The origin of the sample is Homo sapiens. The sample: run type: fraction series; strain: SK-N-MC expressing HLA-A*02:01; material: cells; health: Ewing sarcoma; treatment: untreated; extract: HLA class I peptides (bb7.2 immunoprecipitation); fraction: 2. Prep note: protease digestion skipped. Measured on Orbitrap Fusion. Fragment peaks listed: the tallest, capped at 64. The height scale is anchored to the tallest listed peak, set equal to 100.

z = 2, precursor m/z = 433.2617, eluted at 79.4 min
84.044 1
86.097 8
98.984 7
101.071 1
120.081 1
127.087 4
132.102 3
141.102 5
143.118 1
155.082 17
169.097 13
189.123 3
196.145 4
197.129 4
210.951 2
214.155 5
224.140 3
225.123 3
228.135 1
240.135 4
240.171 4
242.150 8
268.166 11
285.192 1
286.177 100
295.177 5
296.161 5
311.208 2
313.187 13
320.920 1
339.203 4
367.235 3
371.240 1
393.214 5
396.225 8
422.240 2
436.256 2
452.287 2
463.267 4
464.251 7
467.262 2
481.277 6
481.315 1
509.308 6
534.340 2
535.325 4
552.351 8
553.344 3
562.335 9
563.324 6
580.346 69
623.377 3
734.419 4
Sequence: QLAPAVPGL 0.99
Monoisotopic mass: 864.5069 Da
Explained intensity: 86%
Bond coverage: 6 of 8
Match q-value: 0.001
Source protein: Microtubule-associated protein 1S (MAP1S, Q66K74)
Location: 177-185
Measured neutral mass: 864.509 Da
Identified fragments: 84.044 is immonium Q-NH3, 86.097 is immonium L/I, 101.071 is a1, 127.087 is internal PG-CO, 132.102 is y1, 141.102 is internal AP-CO, 155.082 is internal PG, 169.097 is internal AP, 189.123 is y2, 197.129 is internal VP, 214.155 is a2, 224.140 is b2-H2O, 225.123 is b2-NH3, 240.135 is internal APA, 242.150 is b2, 268.166 is y3-H2O, 285.192 is a3, 286.177 is y3, 295.177 is b3-H2O, 296.161 is b3-NH3, 313.187 is b3, 339.203 is internal APAV, 367.235 is y4-H2O, 393.214 is b4-NH3, 422.240 is internal PAVPG, 463.267 is b5-H2O, 464.251 is b5-NH3, 481.277 is b5, 552.351 is a6, 562.335 is b6-H2O, 563.324 is b6-NH3, 580.346 is b6, 734.419 is b8